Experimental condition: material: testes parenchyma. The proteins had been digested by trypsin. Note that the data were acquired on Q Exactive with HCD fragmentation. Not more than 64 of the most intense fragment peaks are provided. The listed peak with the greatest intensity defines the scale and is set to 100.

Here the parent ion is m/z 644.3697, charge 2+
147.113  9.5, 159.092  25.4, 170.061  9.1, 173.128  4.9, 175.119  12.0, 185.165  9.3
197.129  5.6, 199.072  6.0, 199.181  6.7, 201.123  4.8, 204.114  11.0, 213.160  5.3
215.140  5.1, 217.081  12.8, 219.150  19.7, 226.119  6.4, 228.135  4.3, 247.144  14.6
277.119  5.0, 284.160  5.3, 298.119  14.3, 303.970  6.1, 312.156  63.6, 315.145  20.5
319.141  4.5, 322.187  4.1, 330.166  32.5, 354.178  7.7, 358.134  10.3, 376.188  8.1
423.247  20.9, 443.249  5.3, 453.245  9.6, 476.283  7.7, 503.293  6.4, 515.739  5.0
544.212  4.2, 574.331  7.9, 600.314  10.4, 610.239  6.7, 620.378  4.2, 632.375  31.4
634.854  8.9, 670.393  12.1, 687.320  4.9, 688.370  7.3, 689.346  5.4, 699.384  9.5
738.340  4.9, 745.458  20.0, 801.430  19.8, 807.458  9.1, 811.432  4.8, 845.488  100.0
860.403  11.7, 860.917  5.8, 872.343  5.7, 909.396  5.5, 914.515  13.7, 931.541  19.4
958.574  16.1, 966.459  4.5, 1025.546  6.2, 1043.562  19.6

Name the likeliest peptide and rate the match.
DTIIPQQVFVK
P(correct): 99%
Runners-up: none

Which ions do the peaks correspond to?
147.113 [y1], 199.072 [b2-H2O], 217.081 [b2], 312.156 [b3-H2O], 330.166 [b3], 354.178 [int PQQ], 423.247 [y7 2+], 443.249 [b4], 453.245 [int PQQV], 600.314 [int PQQVF], 620.378 [y5], 699.384 [int PQQVFV], 845.488 [y7], 958.574 [y8]
Probable co-eluting peptide: DNQWLGVTLSR (2+, m/z 644.84): 175.119 [y1], 358.134 [b3], 476.283 [y4], 544.212 [b4], 632.375 [y6], 745.458 [y7], 931.541 [y8]